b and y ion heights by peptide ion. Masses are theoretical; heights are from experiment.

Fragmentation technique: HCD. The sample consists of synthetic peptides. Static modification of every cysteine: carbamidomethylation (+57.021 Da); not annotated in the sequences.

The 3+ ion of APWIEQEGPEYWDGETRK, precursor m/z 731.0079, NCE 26
```text
[862.382,100] = y14²⁺
[705.353,98] = y6
[918.924,79] = y15²⁺
[1011.963,73] = y16²⁺
[669.310,50] = y11²⁺
[891.432,48] = y7
[295.666,42] = y5²⁺
[355.176,39] = b3
[1137.521,31] = b10
[446.220,27] = y7²⁺
[590.326,26] = y5
[169.097,23] = b2
[854.404,23] = b7
[911.426,21] = b8
[797.860,20] = y13²⁺
[353.180,19] = y6²⁺
[733.831,17] = y12²⁺
[597.303,16] = b5
[527.751,16] = y8²⁺
[468.261,15] = b4
[640.799,15] = y10²⁺
[1300.584,15] = b11
[1054.495,14] = y8
[404.262,9] = y3
[147.113,6] = y1
[1060.490,5] = y17²⁺
[1601.691,3] = b13
[1337.612,3] = y11
[533.304,2] = y4
[1183.538,2] = y9
```

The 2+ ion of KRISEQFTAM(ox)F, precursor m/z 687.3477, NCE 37
```text
[313.122,100] = y2
[742.421,94] = b6
[166.086,71] = y1
[614.362,66] = b5
[1061.574,58] = b9
[889.489,55] = b7
[990.537,44] = b8
[531.291,26] = b9²⁺
[285.203,24] = b2
[371.714,16] = b6²⁺
[384.159,12] = y3
```

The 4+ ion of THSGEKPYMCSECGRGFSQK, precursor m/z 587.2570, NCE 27
```text
[703.305,100] = y18³⁺
[239.114,60] = b2
[704.287,16] = b12²⁺
[578.264,15] = y10²⁺
[853.858,14] = y14²⁺
[723.800,13] = y12²⁺
[658.280,11] = y11²⁺
[674.294,10] = y17³⁺
[147.113,9] = y1
[516.234,8] = b9²⁺
[569.574,7] = y14³⁺
[691.285,6] = b18³⁺
[733.972,6] = b19³⁺
[326.146,5] = b3
[805.331,5] = y13²⁺
[566.293,5] = y5
[450.714,4] = b8²⁺
[470.227,4] = y8²⁺
[439.189,4] = y11³⁺
[512.210,4] = b5
```

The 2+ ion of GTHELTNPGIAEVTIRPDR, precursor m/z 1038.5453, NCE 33
```text
[175.119,100] = y1
[1020.511,43] = b10
[425.178,40] = b4
[753.353,38] = b7
[387.199,37] = y3
[538.262,23] = b5
[296.135,21] = b3
[826.460,20] = y15²⁺
[1901.972,17] = b18
[639.310,16] = b6
[1323.738,16] = y12
```

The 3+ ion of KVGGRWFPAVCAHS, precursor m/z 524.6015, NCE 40
```text
[243.109,100] = y2
[474.177,24] = y4
[672.817,24] = y12²⁺
[741.335,22] = y7
[314.146,20] = y3
[722.351,16] = y13²⁺
[500.280,16] = b9²⁺
[573.245,14] = y5
[644.282,10] = y6
[549.814,8] = b10²⁺
[999.552,7] = b9
[831.462,7] = b7
[371.171,7] = y7²⁺
[228.171,6] = b2
[464.761,5] = b8²⁺
[106.050,4] = y1
[416.235,4] = b7²⁺
[498.315,4] = b5
[888.403,3] = y8
[285.192,3] = b3
[1098.621,2] = b10
[342.701,1] = b6²⁺
```

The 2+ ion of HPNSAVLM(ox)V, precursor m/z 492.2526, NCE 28
```text
[719.383,100] = b7
[606.299,77] = b6
[265.122,37] = y2
[360.195,22] = b7²⁺
[866.419,15] = b8
[235.119,13] = b2
[507.231,12] = b5
[378.206,11] = y3
[433.713,10] = b8²⁺
[118.086,8] = y1
[303.653,8] = b6²⁺
[254.119,2] = b5²⁺
[436.194,1] = b4
[349.162,1] = b3
```

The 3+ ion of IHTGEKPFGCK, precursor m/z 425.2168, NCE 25
```text
[512.250,100] = y9²⁺
[251.150,46] = b2
[608.286,43] = y5
[304.647,43] = y5²⁺
[580.779,18] = y10²⁺
[511.233,16] = y4
[461.726,13] = y8²⁺
[364.165,11] = y3
[538.262,8] = b5
[352.198,6] = b3
[147.113,4] = y1
[666.357,4] = b6
[368.694,4] = y6²⁺
[736.381,4] = y6
[922.445,3] = y8
[307.143,3] = y2
[564.269,3] = b10²⁺
[865.424,2] = y7
[409.219,1] = b4
[382.208,1] = b7²⁺
[333.682,1] = b6²⁺
[1023.493,1] = y9
[433.215,1] = y7²⁺
[484.253,1] = b9²⁺
[455.743,1] = b8²⁺
```

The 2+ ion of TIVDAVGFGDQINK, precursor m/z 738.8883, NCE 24
```text
[878.437,100] = y8
[215.139,72] = b2
[977.505,55] = y9
[674.347,46] = y6
[147.113,39] = y1
[500.271,35] = b5
[1262.638,28] = y12
[1163.569,26] = y11
[261.156,26] = y2
[821.415,25] = y7
[631.822,16] = y12²⁺
[599.340,15] = b6
[314.207,15] = b3
[429.234,11] = b4
```

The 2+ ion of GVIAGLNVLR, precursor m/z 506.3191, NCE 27
```text
[742.457,100] = y7
[671.420,85] = y6
[855.541,32] = y8
[270.181,30] = b3
[428.274,19] = y8²⁺
[501.314,16] = y4
[157.097,13] = b2
[614.398,12] = y5
[387.271,11] = y3
[341.218,8] = b4
[175.119,8] = y1
[288.203,7] = y2
[398.240,5] = b5
[724.435,2] = b8
[511.324,1] = b6
```